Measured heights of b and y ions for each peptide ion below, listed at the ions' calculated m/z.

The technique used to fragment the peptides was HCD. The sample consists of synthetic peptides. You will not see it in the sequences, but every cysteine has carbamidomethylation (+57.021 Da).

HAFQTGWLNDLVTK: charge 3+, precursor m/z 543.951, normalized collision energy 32
147.113 13 y1
209.103 31 b2
242.619 7 b4(2+)
248.160 43 y2
293.143 4 b5(2+)
347.229 24 y3
356.172 21 b3
401.737 6 y7(2+)
414.693 10 b7(2+)
460.313 19 y4
471.235 3 b8(2+)
484.230 29 b4
494.777 3 y8(2+)
575.340 24 y5
585.278 12 b5
642.299 85 b6
689.383 100 y6
802.467 74 y7
828.379 35 b7
941.463 3 b8
1045.568 6 y9
1170.533 3 b10

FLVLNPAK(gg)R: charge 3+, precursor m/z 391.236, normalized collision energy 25
175.119 9 y1
261.160 45 b2
293.177 62 y4(2+)
350.198 13 y5(2+)
360.228 27 b3
406.741 7 y6(2+)
417.257 50 y2
456.275 6 y7(2+)
473.312 6 b4
488.294 22 y3
512.817 3 y8(2+)
585.347 100 y4
587.355 20 b5
699.390 46 y5
755.445 2 b7
812.474 12 y6

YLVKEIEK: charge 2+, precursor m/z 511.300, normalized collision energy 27
147.113 24 y1
276.155 6 y2
277.155 58 b2
373.226 17 y6(2+)
373.726 5 b6(2+)
376.223 6 b3
389.239 7 y3
429.768 30 y7(2+)
504.318 2 b4
518.282 15 y4
633.361 8 b5
646.377 37 y5
745.445 100 y6
746.445 36 b6
858.529 13 y7
875.487 14 b7

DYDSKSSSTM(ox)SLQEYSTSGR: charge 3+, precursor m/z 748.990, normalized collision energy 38
175.119 16 y1
232.140 10 y2
279.098 32 b2
319.172 21 y3
394.124 16 b3
400.183 3 y7(2+)
420.220 23 y4
481.157 7 b4
507.252 66 y5
609.251 5 b5
670.315 97 y6
696.284 7 b6
783.316 5 b7
799.358 86 y7
870.348 3 b8
927.417 100 y8
971.395 5 b9
1040.501 16 y9
1127.533 18 y10
1205.463 3 b11

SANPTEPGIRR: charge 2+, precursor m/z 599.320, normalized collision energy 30
159.076 15 b2
175.119 47 y1
273.119 11 b3
299.693 41 y5(2+)
463.264 100 y8(2+)
471.220 5 b5
512.265 5 b10(2+)
520.286 44 y9(2+)
555.804 12 y10(2+)
598.378 86 y5
600.262 20 b6
727.421 4 y6
925.521 27 y8
1023.522 21 b10

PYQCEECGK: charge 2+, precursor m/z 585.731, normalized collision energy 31
147.113 20 y1
204.134 23 y2
261.123 63 b2
364.165 40 y3
389.182 24 b3
455.673 8 y7(2+)
493.208 24 y4
537.205 21 y8(2+)
549.213 5 b4
622.250 21 y5
782.281 83 y6
910.339 94 y7
1073.403 100 y8

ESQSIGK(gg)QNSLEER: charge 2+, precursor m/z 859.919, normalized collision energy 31
175.119 10 y1
217.082 1 b2
304.162 19 y2
345.140 6 b3
432.173 12 b4
433.204 15 y3
545.257 3 b5
546.288 8 y4
559.283 3 y8(2+)
587.794 8 y9(2+)
633.320 15 y5
644.336 6 y10(2+)
687.852 8 y11(2+)
747.363 25 y6
751.882 4 y12(2+)
795.398 4 y13(2+)
844.416 6 b7
875.422 42 y7
972.474 3 b8
1086.517 1 b9
1117.560 17 y8
1174.581 100 y9
1287.665 15 y10
1374.697 15 y11